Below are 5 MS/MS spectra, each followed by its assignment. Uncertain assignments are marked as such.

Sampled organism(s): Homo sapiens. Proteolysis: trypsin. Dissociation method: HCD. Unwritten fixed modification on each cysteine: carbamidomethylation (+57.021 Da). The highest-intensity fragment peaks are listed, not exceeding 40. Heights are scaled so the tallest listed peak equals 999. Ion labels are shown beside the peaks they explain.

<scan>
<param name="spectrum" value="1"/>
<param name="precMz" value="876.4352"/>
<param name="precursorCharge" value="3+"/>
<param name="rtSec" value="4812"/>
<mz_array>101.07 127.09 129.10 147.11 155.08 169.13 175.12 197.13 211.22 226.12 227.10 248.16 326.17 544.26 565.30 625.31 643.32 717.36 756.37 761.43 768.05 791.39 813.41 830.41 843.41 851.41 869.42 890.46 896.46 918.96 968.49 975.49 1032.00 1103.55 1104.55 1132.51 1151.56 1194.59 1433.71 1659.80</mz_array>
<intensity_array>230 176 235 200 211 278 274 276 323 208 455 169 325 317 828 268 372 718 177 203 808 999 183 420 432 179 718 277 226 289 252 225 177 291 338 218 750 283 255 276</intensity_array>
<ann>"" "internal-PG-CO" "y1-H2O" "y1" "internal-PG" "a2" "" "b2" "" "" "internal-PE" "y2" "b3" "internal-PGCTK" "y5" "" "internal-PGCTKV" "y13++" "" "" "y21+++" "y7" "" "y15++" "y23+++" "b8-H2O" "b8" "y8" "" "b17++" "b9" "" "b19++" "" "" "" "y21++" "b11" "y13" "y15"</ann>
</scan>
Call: VPEPGCTKVPEPGCTKVPEPGYTK
Confidence: 0.90
Modifications: only the fixed ones
From protein: Small proline-rich protein 3 (SPRR3, Q9UBC9)

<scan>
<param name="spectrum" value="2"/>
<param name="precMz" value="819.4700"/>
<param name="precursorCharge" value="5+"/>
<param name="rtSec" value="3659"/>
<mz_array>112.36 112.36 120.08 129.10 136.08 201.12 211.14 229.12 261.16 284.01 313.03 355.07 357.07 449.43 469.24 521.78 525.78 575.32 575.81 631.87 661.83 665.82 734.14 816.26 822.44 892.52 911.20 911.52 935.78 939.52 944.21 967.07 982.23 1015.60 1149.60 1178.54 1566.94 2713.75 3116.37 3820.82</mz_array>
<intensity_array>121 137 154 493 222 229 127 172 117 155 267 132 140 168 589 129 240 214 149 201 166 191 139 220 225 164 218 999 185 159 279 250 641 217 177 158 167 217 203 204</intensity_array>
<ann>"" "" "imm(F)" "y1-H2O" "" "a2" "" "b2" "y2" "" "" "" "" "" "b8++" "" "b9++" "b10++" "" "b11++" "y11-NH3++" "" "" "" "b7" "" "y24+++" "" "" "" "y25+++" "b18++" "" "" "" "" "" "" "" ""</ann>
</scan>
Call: LDKSQIHDIVLVGGSTRIPKIQKLLQDFFNGKELNK selected as M+1
Confidence: 0.75
Other contenders: LDKSQIHDIVLVGGSTRIPKIQKLLQDFFN(deam)GKELNK (prob. 0.05); other (prob. 0.20)
From protein: Heat shock cognate 71 kDa protein (HSPA8, P11142)

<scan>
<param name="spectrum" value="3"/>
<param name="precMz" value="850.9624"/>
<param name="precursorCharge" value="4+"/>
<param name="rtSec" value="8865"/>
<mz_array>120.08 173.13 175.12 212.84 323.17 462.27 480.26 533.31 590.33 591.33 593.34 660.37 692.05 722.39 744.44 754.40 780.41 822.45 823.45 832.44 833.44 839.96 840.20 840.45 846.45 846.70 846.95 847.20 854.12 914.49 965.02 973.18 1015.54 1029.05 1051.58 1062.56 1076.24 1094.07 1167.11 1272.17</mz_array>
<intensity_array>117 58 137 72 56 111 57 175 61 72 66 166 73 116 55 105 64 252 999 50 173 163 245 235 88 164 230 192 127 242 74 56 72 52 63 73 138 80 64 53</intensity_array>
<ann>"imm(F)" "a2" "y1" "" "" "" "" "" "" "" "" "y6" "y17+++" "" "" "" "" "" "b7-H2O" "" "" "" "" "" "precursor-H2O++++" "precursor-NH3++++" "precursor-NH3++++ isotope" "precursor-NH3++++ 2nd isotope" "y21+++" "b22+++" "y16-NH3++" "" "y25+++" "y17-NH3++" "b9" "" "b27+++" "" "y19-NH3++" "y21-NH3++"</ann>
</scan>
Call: TVRQNLEPLFEQYINNLRRQLDSIVGER
Confidence: 0.60
Other contenders: other (prob. 0.40)

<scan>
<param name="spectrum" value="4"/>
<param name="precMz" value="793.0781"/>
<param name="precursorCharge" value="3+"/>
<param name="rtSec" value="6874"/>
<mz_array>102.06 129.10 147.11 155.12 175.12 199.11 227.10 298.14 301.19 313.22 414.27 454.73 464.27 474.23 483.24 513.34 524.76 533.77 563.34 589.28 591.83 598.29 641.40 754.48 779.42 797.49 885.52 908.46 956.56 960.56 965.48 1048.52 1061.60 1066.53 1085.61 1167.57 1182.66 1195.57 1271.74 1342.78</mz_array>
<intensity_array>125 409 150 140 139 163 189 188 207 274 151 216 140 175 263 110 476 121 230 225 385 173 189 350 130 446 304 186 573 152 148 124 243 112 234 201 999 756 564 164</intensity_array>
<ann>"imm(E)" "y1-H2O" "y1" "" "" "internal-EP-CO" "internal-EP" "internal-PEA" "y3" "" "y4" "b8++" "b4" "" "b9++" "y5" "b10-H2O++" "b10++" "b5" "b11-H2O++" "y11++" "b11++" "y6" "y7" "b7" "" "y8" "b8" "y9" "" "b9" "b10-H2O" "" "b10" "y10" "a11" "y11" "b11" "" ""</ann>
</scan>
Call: ARVHVSEEGTEPEAMLQVLGPK
Confidence: 0.99
Modifications: none
From protein: Gelsolin (GSN, P06396)

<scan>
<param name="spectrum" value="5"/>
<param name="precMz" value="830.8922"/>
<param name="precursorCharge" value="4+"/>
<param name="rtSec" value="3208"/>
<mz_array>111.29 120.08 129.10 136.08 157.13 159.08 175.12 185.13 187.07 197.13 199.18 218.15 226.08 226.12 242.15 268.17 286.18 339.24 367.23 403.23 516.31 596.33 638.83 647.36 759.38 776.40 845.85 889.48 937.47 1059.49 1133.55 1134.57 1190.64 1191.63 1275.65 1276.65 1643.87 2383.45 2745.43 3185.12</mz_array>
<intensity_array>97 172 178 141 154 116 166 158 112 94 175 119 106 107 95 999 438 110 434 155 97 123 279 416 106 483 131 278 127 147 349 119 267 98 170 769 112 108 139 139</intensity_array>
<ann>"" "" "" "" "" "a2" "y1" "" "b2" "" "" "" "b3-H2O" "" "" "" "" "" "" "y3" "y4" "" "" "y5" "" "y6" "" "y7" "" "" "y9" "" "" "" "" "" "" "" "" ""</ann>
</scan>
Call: DAGDKDKEQELSEEDKQLQDELEMLVER selected as M+1
Confidence: 0.80
Other contenders: DAGDKDKEQ(deam)ELSEEDKQLQDELEMLVER (prob. 0.05)
From protein: 26S proteasome non-ATPase regulatory subunit 2 (PSMD2, Q13200)